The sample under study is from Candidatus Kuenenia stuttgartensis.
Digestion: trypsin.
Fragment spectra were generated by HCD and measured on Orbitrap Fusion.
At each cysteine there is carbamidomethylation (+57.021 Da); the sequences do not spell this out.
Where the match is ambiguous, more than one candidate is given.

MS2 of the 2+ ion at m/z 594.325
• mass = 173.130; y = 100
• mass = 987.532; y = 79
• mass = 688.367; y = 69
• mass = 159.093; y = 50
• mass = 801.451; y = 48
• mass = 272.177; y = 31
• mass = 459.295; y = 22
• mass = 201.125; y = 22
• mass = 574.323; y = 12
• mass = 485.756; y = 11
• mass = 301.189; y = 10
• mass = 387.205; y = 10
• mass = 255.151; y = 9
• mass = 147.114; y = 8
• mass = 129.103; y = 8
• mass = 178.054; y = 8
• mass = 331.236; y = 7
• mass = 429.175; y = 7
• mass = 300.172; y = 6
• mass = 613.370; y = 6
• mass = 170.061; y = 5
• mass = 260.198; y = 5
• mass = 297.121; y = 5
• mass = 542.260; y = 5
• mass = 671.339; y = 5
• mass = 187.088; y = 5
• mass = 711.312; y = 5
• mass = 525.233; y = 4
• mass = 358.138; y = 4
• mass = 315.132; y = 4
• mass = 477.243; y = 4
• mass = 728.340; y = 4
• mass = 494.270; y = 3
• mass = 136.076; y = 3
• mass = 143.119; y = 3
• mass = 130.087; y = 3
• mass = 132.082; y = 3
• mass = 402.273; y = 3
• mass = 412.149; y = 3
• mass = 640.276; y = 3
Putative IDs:
1. TVWINDGAALK, 99%
Modifications: none
Formula: C54H86N14O16
Calculated mass: 1186.6346 Da
Matched intensity: 85%
Protein's organism: Kuenenia stuttgartiensis
What each peak is:
m/z 147.11: y1 +K
m/z 260.20: y2 +L
m/z 331.24: y3 +A
m/z 402.27: y4 +A
m/z 459.30: y5 +G
m/z 574.32: y6 +D
m/z 688.37: y7 +N
m/z 801.45: y8 +I
m/z 987.53: y9 +W
m/z 494.27: y9++
m/z 201.13: b2 +TV
m/z 387.21: b3 +W
m/z 129.10: y1-H2O
m/z 130.09: y1-NH3
m/z 671.34: y7-NH3
m/z 485.76: y9-NH3++
m/z 173.13: a2
m/z 272.18: int WI-CO
m/z 300.17: int WI
m/z 315.13: int DGAA
m/z 358.14: int NDGA
m/z 159.09: Imm-W